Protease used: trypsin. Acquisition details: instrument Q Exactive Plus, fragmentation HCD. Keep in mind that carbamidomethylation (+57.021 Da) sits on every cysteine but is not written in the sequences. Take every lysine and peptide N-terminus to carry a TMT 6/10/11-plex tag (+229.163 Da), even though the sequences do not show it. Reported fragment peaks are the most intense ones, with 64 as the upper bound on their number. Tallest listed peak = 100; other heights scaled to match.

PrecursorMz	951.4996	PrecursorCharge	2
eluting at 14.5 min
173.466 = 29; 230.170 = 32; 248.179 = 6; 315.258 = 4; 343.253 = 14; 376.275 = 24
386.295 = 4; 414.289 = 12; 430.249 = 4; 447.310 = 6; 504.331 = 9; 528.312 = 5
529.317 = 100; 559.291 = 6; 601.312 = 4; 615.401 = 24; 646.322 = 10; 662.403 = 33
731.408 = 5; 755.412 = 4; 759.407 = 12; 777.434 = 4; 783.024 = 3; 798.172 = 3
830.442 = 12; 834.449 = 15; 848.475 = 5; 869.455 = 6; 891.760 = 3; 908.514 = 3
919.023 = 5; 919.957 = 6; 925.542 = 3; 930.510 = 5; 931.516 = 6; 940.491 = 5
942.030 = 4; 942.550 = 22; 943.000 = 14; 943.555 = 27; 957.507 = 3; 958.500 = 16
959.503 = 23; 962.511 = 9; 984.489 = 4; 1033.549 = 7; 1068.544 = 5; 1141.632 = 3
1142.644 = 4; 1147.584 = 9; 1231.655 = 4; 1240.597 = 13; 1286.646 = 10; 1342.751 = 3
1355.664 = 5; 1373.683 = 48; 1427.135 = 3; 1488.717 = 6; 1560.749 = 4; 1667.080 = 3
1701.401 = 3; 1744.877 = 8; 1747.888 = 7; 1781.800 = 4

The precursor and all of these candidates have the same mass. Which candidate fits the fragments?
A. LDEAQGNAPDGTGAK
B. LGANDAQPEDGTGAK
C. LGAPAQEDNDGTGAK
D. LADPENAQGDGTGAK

Option D: LADPENAQGDGTGAK. Matched b and y ions per candidate: 7 for A, 7 for B, 7 for C and 19 for D.

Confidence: 0.99
Identified fragments: 529.317 = b3; 1373.683 = y12; 662.403 = y5; 230.170 = intact tag; 376.275 = y1; 834.449 = y7; 343.253 = b1; 1240.597 = b10; 414.289 = b2; 504.331 = y3; 962.511 = y8; 1147.584 = y10; 1033.549 = y9; 1488.717 = y13; 869.455 = b6; 447.310 = y2; 1355.664 = y12-H2O; 1068.544 = b8; 940.491 = b7; 777.434 = y6; 315.258 = a1; 755.412 = b5; 386.295 = a2